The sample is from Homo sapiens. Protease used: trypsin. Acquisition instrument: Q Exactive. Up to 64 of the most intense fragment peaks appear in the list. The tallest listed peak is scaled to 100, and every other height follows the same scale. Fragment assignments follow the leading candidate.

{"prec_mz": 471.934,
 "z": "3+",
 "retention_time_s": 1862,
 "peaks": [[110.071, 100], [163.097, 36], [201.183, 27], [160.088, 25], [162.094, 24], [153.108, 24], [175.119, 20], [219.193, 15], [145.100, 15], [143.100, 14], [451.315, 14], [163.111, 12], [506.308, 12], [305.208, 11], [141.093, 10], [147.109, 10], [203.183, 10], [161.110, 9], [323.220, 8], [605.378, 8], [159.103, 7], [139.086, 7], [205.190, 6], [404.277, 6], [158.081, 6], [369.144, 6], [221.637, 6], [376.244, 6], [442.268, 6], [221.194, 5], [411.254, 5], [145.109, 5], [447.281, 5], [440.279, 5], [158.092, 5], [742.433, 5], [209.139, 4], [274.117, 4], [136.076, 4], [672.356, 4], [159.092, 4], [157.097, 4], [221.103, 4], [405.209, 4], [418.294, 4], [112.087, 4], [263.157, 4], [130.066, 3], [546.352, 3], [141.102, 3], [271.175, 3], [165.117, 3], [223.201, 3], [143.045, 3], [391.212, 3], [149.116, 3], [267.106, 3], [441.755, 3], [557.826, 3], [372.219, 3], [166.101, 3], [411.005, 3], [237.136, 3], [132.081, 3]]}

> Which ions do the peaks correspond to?
110.07 -> imm. H, 175.12 -> y1, 506.31 -> y4, 305.21 -> cleaved tag, 605.38 -> y5, 221.64 -> b1++, 442.27 -> b1, 158.09 -> y1-NH3, 742.43 -> y6, 672.36 -> b3, 405.21 -> b4++, 112.09 -> imm. R-NH3, 263.16 -> b2-H2O++, 271.18 -> y2-NH3

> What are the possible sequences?
[iTRAQ8plex]-HTEHVFALR
Posterior probability: 0.95

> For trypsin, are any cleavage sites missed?
None were missed.

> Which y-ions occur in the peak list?
y1, y4, y5 and y6.